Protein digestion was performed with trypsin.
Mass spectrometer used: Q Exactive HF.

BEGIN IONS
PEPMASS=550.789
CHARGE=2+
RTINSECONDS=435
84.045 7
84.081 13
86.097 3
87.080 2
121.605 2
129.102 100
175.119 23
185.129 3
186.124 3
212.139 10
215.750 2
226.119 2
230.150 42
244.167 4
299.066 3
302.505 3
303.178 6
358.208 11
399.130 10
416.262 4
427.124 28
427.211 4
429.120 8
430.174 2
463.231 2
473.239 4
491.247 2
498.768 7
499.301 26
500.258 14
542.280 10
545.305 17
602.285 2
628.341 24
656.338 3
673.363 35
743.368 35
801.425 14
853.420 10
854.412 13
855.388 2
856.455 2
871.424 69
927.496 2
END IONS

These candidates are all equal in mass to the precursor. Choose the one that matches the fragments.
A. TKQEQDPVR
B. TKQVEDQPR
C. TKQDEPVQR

C, sequence TKQDEPVQR. Ion matches (b and y): 6 for A, 6 for B and 11 for C.

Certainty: 0.99
Fragment assignments:
imm(E-H2O) 84.045
imm(K-NH3) 84.081
y1+ 175.119
b2-H2O+ 212.139
b2+ 230.150
y2+ 303.178
b3+ 358.208
y7-H2O++ 427.211
b4+ 473.239
y4+ 499.301
y8++ 500.258
p-NH3++ 542.280
b5+ 602.285
y5+ 628.341
y6+ 743.368
y7-H2O+ 853.420
y7-NH3+ 854.412
y7+ 871.424